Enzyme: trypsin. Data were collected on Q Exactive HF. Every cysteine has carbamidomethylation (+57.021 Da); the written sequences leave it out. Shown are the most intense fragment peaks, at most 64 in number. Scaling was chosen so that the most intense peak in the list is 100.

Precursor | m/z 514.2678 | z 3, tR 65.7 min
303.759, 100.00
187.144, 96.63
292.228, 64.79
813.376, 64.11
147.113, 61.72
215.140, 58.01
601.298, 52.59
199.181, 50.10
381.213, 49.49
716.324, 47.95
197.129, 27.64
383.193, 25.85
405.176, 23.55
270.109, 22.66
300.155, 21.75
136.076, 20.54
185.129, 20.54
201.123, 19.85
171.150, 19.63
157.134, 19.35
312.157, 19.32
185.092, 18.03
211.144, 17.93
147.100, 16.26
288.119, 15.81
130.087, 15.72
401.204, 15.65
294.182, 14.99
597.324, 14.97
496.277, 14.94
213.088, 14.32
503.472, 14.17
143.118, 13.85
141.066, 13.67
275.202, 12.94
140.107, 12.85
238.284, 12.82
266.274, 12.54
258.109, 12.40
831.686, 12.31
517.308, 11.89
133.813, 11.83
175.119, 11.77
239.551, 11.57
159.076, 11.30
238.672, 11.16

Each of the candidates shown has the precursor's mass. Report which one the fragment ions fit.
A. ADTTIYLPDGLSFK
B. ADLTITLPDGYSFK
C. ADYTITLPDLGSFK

Best fit: B
b and y ions matched in the spectrum: 4 for A, 8 for B and 3 for C.

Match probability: 0.99
Matched peaks:
| m/z | ion |
|---|---|
| 130.09 | y1-NH3 |
| 136.08 | Imm-Y |
| 147.11 | y1 |
| 159.08 | a2 |
| 270.11 | internal-PDG |
| 294.18 | y2 |
| 300.16 | b3 |
| 381.21 | y3 |
| 383.19 | b4-H2O |
| 401.20 | b4 |
| 496.28 | b5-H2O |
| 597.32 | b6-H2O |
| 601.30 | y5 |
| 716.32 | y6 |
| 813.38 | y7 |